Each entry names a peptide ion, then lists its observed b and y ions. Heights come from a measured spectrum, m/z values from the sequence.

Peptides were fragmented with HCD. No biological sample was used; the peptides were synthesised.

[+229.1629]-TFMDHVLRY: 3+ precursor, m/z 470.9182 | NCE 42
182.081	2	y1
331.218	55	b1
338.182	9	y2
344.200	4	y5(2+)
431.210	9	b5(2+)
451.266	41	y3
478.286	73	b2
550.335	56	y4
609.327	24	b3
687.394	24	y5
724.354	100	b4
802.421	9	y6
861.413	3	b5
933.461	3	y7
1080.530	1	y8

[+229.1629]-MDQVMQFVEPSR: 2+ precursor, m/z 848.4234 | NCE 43
175.119	56	y1
262.151	4	y2
359.204	100	y3
361.211	21	b1
476.238	98	b2
488.246	9	y4
587.315	7	y5
604.296	79	b3
703.365	69	b4
734.383	11	y6
834.405	41	b5
862.442	6	y7
962.464	38	b6
993.482	14	y8
1092.551	6	y9
1109.532	15	b7
1208.600	5	b8
1220.609	22	y10
1335.636	6	y11
1521.728	5	b11

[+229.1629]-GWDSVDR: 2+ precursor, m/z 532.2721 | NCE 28
175.119	90	y1
287.192	4	b1
290.146	2	y2
473.271	3	b2
476.246	93	y4
588.298	100	b3
591.273	4	y5
675.330	12	b4
774.398	15	b5
777.353	2	y6
889.425	71	b6

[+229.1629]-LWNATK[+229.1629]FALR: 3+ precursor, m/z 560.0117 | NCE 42
175.119	100	y1
288.203	7	y2
343.254	58	b1
359.240	8	y3
432.287	3	y5(2+)
482.811	5	y6(2+)
506.309	8	y4
518.329	6	y7(2+)
529.334	19	b2
575.351	13	y8(2+)
586.863	48	b6(2+)
643.377	24	b3
660.397	31	b7(2+)
668.390	42	y9(2+)
695.916	20	b8(2+)
714.414	11	b4
752.458	15	b9(2+)
815.461	7	b5
863.566	2	y5
964.614	4	y6
1035.651	4	y7
1149.694	6	y8
1335.773	3	y9

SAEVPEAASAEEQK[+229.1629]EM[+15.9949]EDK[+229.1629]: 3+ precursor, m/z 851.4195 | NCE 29
159.076	59	b2
288.119	100	b3
376.276	32	y1
387.187	11	b4
491.303	7	y2
620.345	5	y3
627.344	4	y6(2+)
691.374	4	y7(2+)
755.895	7	y8(2+)
767.381	4	y4
820.416	27	y9(2+)
855.935	7	y10(2+)
896.423	4	y5
899.451	18	y11(2+)
934.969	11	y12(2+)
970.488	14	y13(2+)
1035.009	5	y14(2+)
1083.536	54	y15(2+)

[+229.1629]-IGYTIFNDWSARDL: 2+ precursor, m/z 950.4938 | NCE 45
132.102	5	y1
247.129	12	y2
343.254	89	b1
400.276	100	b2
403.230	13	y3
474.267	14	y4
561.299	17	y5
563.339	76	b3
664.387	91	b4
747.378	71	y6
777.471	32	b5
862.405	4	y7
924.539	9	b6
976.448	2	y8
1038.582	4	b7
1123.517	5	y9
1153.609	14	b8
1337.648	2	y11
1557.733	2	y13

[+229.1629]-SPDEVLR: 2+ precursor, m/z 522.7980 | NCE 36
175.119	89	y1
288.203	6	y2
317.202	42	b1
364.701	3	y6(2+)
387.271	27	y3
516.314	78	y4
529.282	74	b3
631.341	6	y5
658.325	100	b4
728.394	47	y6
757.393	75	b5
870.477	28	b6

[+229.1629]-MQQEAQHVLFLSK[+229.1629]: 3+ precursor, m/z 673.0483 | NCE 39
361.211	8	b1
376.276	19	y1
463.308	54	y2
489.269	15	b2
536.839	3	y7(2+)
541.766	55	b7(2+)
576.392	36	y3
591.300	21	b8(2+)
617.328	19	b3
647.842	5	b9(2+)
723.460	52	y4
746.370	38	b4
817.408	38	b5
836.544	65	y5
935.613	15	y6
945.466	100	b6
1072.672	3	y7

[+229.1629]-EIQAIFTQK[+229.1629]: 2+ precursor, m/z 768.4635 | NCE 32
359.213	96	b1
376.276	47	y1
472.297	63	b2
504.334	31	y2
600.355	68	b3
605.382	49	y3
671.393	80	b4
752.450	100	y4
784.477	81	b5
865.534	45	y5
931.545	35	b6
936.572	47	y6
1032.593	15	b7
1064.630	45	y7
1160.651	11	b8
1177.714	32	y8

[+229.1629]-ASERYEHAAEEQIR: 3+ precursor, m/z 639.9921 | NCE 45
175.119	100	y1
288.203	11	y2
301.207	18	b1
337.195	17	b4(2+)
388.239	19	b2
416.262	19	y3
418.727	2	b5(2+)
477.244	5	y8(2+)
483.248	31	b6(2+)
517.282	29	b3
545.304	27	y4
551.778	50	b7(2+)
587.296	26	b8(2+)
622.815	19	b9(2+)
674.347	13	y5
687.336	29	b10(2+)
701.347	2	y11(2+)
745.384	36	y6
751.857	8	b11(2+)
809.384	5	y13(2+)
815.887	2	b12(2+)
816.421	55	y7
836.446	2	b5
872.429	4	b13(2+)
953.480	27	y8
965.489	2	b6
1082.522	11	y9
1102.548	2	b7
1245.586	12	y10